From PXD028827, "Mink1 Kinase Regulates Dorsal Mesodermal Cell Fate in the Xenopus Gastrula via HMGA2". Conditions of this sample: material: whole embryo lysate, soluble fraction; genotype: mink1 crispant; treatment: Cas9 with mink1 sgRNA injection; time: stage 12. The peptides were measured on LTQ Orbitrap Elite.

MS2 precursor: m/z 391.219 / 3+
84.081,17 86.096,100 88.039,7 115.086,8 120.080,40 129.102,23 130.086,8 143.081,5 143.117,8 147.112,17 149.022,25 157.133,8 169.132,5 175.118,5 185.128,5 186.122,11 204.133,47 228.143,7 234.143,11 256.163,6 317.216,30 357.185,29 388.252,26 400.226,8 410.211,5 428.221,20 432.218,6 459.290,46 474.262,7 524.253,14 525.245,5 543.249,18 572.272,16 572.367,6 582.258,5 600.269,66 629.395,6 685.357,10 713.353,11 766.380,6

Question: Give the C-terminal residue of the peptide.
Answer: Lysine, symbol K.

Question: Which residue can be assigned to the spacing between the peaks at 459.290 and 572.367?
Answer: The gap comes to 113.077. The residue that fits is leucine or isoleucine (L/I), residue mass 113.084.

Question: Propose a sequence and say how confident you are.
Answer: RAEAN(+0.98)GLAALGK
Conf.: very high

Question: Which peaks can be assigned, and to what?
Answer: {"imm. K-17": 84.08, "imm. L/I": 86.10, "internal AA-28": 115.09, "y1-18": 129.10, "y1-17": 130.09, "internal AA": 143.08, "y1": 147.11, "internal LA-28": 157.13, "internal LA": 185.13, "y2-18": 186.12, "y2": 204.13, "b2": 228.14, "internal LAA": 256.16, "y3": 317.22, "b3": 357.19, "y4": 388.25, "a4": 400.23, "b4-18": 410.21, "b4": 428.22, "y5": 459.29, "b5": 543.25, "a6": 572.27, "y6": 572.37, "b6-18": 582.26, "b6": 600.27, "y7": 629.40, "a7": 685.36, "b7": 713.35, "b8-18": 766.38}

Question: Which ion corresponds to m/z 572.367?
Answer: The peak at m/z 572.367 is y6: the last 6 residues (LAALGK), charge 1+.

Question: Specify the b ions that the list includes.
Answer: b2, b3, b4, b5, b6 and b7.

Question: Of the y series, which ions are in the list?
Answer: y1, y2, y3, y4, y5, y6 and y7.

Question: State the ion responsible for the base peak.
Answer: Assignment for m/z 86.096: imm. L/I, i.e. the immonium ion of leucine or isoleucine.